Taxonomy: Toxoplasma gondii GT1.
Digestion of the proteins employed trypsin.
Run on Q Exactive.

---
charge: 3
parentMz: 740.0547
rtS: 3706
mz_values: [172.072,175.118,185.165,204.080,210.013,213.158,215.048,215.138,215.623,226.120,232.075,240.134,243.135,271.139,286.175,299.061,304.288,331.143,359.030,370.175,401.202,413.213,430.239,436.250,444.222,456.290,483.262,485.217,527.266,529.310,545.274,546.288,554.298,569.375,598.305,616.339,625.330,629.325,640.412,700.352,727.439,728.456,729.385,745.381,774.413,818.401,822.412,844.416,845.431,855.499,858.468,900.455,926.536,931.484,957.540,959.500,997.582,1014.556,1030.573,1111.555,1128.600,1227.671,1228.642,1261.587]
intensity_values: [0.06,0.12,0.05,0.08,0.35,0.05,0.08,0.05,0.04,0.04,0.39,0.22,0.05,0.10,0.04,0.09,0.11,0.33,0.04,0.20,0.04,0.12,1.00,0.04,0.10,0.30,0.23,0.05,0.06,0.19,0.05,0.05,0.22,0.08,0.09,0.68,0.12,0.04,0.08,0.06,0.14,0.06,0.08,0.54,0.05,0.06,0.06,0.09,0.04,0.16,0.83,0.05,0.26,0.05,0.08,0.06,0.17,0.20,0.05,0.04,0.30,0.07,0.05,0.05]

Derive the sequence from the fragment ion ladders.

Precursor: m/z 740.0547; charge: 3+; neutral mass: 2217.142 Da.

y ladder, starting at 19.018 for water plus a proton, read from the C-terminus:
y1 175.118: +156.100 = R
y 430.239: +255.121 = unidentified residues
y 529.310: +99.071 = V
y 616.339: +87.029 = S
y 745.381: +129.042 = E
y 858.468: +113.087 = L/I
y 957.540: +99.072 = V
y 1014.556: +57.016 = G
y 1128.600: +114.044 = N
y 1227.671: +99.071 = V
Beyond the last y ion, up to the whole peptide (MH+): 990.48 = unidentified residues

b ladder as read from the N-terminus, with a proton (1.007) as the base:
b2 232.075: +231.068 = a gap (could be A + C(+57.02), in either order)
b3 331.143: +99.068 = V
b4 444.222: +113.079 = L/I
b5 545.274: +101.052 = T
b7 729.385: +184.111 = a gap (could be A + L/I, in either order)
b8 844.416: +115.031 = D

Given the precursor mass, the b ion at 844.416 and the y ion at 1227.671 break bonds that are 147.07 apart: F

So far the sequence reads (231.068 Da)VLT(184.111 Da)DFVNGVLESV(255.121 Da)R, with masses in place of the unread parts. Leu and Ile weigh the same, so both are written L.

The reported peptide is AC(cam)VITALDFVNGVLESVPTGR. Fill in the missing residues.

Gap 231.068 -> AC(cam) (231.068)
Gap 184.111 -> AL (184.121)
Gap 255.121 -> PTG (255.122)
Total: 2217.146 Da calculated, 2217.142 Da from the precursor.

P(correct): 99%
Ions assigned: internal NG at 172.072, y1 at 175.118, internal VI-CO at 185.165, a2 at 204.080, internal VI at 213.158, internal IT at 215.138, y4²⁺ at 215.623, b2 at 232.075, internal LE at 243.135, internal VNG at 271.139, internal ITA at 286.175, b3 at 331.143, internal TALD at 401.202, y4-NH3 at 413.213, y4 at 430.239, b4 at 444.222, b5-H2O at 527.266, y5 at 529.310, b5 at 545.274, b6-H2O at 598.305, y6 at 616.339, b7 at 729.385, y7 at 745.381, b8 at 844.416, y8 at 858.468, y9 at 957.540, y10 at 1014.556, y11-NH3 at 1111.555, y11 at 1128.600, y12 at 1227.671